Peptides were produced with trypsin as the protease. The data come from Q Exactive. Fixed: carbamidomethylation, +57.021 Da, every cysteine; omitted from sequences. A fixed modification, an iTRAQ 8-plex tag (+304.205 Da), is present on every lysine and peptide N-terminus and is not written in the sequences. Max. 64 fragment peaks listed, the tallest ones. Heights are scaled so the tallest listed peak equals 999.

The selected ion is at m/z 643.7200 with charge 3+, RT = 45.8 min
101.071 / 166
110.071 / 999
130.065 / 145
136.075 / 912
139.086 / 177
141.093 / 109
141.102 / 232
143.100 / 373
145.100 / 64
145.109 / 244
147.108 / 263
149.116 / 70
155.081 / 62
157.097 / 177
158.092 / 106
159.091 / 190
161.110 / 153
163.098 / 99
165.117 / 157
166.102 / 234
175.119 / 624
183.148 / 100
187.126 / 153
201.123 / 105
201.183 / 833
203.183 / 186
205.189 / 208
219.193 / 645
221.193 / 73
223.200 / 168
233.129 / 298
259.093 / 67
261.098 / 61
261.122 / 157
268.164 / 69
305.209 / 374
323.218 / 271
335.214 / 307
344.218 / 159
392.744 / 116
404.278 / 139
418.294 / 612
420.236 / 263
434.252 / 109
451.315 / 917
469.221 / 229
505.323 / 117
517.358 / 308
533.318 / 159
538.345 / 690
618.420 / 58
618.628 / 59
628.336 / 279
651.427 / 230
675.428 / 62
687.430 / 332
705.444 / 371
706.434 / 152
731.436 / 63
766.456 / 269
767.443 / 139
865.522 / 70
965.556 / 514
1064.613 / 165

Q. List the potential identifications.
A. IVTSPYVVDLSK
Match probability: 0.99

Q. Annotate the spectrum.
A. 136.075 is imm(Y), 305.209 is tag ion, 418.294 is b1+, 451.315 is y1+, 517.358 is b2+, 538.345 is y2+, 651.427 is y3+, 687.430 is b4-H2O+, 705.444 is b4+, 766.456 is y4+, 865.522 is y5+, 965.556 is b6+, 1064.613 is b7+

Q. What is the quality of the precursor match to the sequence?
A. Calculated m/z 643.7221 implies an error of -3.2 ppm.

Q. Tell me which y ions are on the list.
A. y1, y2, y3, y4 and y5.

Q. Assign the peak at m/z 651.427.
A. m/z 651.427 is assigned as y3+, that is, the last 3 residues (LSK), charge 1+.